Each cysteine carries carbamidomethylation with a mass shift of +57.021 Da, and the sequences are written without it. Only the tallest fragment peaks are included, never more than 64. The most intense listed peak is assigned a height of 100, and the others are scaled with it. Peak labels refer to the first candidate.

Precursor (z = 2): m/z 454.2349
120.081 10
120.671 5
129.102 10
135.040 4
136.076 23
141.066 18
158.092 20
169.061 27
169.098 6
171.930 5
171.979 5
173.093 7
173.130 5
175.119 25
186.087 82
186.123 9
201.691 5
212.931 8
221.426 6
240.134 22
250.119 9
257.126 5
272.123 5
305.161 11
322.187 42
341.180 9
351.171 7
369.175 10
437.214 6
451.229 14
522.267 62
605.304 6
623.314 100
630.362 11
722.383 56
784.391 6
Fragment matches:
175.119 → y1
322.187 → y2
451.229 → y3
522.267 → y4
623.314 → y5
722.383 → y6
186.087 → b2
305.161 → y2-NH3
605.304 → y5-H2O
169.061 → b2-NH3
369.175 → b4-NH3
158.092 → a2
173.093 → TA internal
120.081 → Imm-F
Proposed sequence: ANVTAEFR (confidence 99%)
Modified residues: none | Elemental formula: C39H62N12O13 | Monoisotopic mass: 906.4559 Da | Precursor error: -0.8 ppm | Bond coverage: 6 of 7 | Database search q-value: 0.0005 | Measured neutral mass: 906.455 Da | Order taken from the database: A1-N2

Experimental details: The study's record names Mus musculus and Rattus norvegicus. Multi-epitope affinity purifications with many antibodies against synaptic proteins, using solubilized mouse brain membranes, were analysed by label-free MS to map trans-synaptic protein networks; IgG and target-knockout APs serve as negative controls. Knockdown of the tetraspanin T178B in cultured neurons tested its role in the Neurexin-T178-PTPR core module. The sample: genotype: T178B knockdown (shRNA); treatment: affinity purification with anti-PTPRS; method: Q Exactive HF-X, HCD top25. Protein digestion was performed with trypsin.